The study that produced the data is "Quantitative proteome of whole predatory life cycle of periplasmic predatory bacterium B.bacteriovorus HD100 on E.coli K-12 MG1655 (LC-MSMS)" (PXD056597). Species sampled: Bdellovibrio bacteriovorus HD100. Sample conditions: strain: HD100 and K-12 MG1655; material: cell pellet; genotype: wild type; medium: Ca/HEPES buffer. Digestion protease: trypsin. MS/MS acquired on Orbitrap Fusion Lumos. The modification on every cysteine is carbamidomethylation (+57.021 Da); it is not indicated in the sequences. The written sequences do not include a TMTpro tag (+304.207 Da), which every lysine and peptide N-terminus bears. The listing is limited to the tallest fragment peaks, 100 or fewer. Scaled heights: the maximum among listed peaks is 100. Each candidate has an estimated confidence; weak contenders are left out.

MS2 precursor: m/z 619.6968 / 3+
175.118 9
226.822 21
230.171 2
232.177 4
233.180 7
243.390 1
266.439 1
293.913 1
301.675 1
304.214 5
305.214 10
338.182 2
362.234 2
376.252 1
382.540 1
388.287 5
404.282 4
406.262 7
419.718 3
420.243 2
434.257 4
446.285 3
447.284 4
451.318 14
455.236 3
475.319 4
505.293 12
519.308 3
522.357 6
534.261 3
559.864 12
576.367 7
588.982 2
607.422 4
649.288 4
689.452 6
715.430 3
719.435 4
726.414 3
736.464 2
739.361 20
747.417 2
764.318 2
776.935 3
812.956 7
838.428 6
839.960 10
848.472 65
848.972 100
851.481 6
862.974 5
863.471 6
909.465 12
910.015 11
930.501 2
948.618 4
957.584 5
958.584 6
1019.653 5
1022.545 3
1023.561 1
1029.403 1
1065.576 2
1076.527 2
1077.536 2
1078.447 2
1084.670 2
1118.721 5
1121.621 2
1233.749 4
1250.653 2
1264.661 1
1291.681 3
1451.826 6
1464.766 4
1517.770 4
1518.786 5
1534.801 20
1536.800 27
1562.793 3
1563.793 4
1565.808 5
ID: TSMDVAIVEKR (99%)
Calculated mass: 1856.0687 Da
Mass error: -0.1 ppm
Bond coverage: 9 of 10
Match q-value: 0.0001
From protein: EcxA zinc-binding domain-containing protein (Bd3137, Q6MIL8)
Species: Bdellovibrio bacteriovorus
Order taken from the database: S2-M3
Labelled peaks: 175.12: y1+, 607.42: y2+, 304.21: y2++, 736.46: y3+, 948.62: y5+, 1019.65: y6+, 1118.72: y7+, 559.86: y7++, 1233.75: y8+, 1451.83: y10+, 726.41: y10++, 406.26: b1+, 739.36: b4+, 838.43: b5+, 909.47: b6+, 1022.55: b7+, 1121.62: b8+, 1250.65: b9+, 719.44: y3-NH3+, 305.21: intact tag